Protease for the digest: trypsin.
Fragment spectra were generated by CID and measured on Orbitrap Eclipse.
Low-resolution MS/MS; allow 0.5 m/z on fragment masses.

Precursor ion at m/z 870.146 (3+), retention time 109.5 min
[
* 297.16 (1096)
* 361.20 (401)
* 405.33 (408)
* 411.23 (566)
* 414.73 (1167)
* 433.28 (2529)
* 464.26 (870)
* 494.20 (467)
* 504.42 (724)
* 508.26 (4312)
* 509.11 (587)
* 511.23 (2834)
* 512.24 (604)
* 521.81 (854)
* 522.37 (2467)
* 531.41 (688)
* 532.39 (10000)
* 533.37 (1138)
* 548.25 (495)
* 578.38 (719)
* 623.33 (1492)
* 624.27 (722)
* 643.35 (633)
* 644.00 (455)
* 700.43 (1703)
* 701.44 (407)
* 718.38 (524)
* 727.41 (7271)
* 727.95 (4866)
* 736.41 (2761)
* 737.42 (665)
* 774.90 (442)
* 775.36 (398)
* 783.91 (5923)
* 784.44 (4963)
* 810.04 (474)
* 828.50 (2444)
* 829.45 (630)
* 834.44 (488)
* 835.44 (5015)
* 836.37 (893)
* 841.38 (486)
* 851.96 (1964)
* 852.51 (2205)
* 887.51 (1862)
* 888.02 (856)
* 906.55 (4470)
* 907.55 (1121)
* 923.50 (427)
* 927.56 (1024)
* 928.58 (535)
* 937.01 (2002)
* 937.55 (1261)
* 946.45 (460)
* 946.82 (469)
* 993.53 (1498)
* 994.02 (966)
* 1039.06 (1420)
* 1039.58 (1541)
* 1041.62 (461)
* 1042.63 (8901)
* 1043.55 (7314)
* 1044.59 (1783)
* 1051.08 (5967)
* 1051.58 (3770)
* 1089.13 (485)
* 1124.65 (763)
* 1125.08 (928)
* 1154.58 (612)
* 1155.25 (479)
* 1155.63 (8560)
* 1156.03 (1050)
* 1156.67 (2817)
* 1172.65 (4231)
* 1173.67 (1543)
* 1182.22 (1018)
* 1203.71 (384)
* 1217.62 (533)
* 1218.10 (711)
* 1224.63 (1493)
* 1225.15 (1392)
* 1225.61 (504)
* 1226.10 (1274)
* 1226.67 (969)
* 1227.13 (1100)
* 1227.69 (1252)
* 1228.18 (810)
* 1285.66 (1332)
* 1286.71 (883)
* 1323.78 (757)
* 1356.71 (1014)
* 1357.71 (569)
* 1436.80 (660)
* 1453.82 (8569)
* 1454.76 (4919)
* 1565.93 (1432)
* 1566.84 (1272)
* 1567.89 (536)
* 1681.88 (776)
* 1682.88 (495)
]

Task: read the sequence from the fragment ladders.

Given a precursor m/z of 870.146 and a charge of 3+, the neutral mass equals 2607.416 Da.

Stepping through the y ions from the C-terminus, beginning from water plus a proton (19.018):
y2 361.20: +342.18 = a gap that may be R + W (this step gives no order)
y3 508.26: +147.06 = F
y4 623.33: +115.07 = D
y5 736.41: +113.08 = L/I
y6 835.44: +99.03 = V
y7 906.55: +71.11 = A
y8 1043.55: +137.00 = H
y9 1172.65: +129.10 = E
y10 1285.66: +113.01 = L/I
y11 1356.71: +71.05 = A
y12 1453.82: +97.11 = P
y14 1681.88: +228.06 = a gap that may be D + L/I, or E + V, or M + P, or N + N (this step gives no order)
Gap between the last y ion and the whole peptide (MH+): 926.54 = an unassigned stretch

From the N-terminus, the b series, with one proton (1.007) as its origin:
b1 433.28: +432.27 = Q with the terminal +304.21
b2 532.39: +99.11 = V
b4 700.43: +168.04 = a gap that may be A + P (this step gives no order)
b5 828.50: +128.07 = Q
b6 927.56: +99.06 = V
b7 1042.63: +115.07 = D
b8 1155.63: +113.00 = L/I
b10 1323.78: +168.15 = a gap that may be A + P (this step gives no order)
b12 1565.93: +242.15 = a gap that may be E + L/I, or N + Q (this step gives no order)

Partial sequence: (tmtpro)-QV(168.04 Da)QVDLPALEHAVLDF(342.18 Da). L is written for L/I.

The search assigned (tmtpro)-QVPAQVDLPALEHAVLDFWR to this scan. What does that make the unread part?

168.04: PA, 168.090 by calculation
342.18: WR, 342.180 by calculation
Whole peptide: calculated 2607.413 Da, measured 2607.416.

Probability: 99%
Peak labels: y2 361.20 | a1 405.33 | b5(2+) 414.73 | b1 433.28 | b6(2+) 464.26 | a2 504.42 | y3 508.26 | y3+i 509.11 | b2 532.39 | b2+i 533.37 | y4 623.33 | y4+i 624.27 | y10(2+) 643.35 | b4 700.43 | b4+i 701.44 | y12(2+) 727.41 | y5 736.41 | y5+i 737.42 | y13(2+) 783.91 | b5 828.50 | b5+i 829.45 | y6 835.44 | y6+i 836.37 | y14(2+) 841.38 | b13(2+) 851.96 | b14(2+) 887.51 | y7 906.55 | y7+i 907.55 | b6 927.56 | b6+i 928.58 | b15(2+) 937.01 | b16(2+) 993.53 | y18(2+) 1039.06 | b7 1042.63 | y8 1043.55 | y8+i 1044.59 | b17(2+) 1051.08 | b18(2+) 1125.08 | y9-18 1154.58 | b8 1155.63 | y9 1172.65 | y9+i 1173.67 | b19(2+) 1217.62 | y10 1285.66 | y10+i 1286.71 | b10 1323.78 | y11 1356.71 | y11+i 1357.71 | y12 1453.82 | y12+i 1454.76 | b12 1565.93 | y14 1681.88 | y14+i 1682.88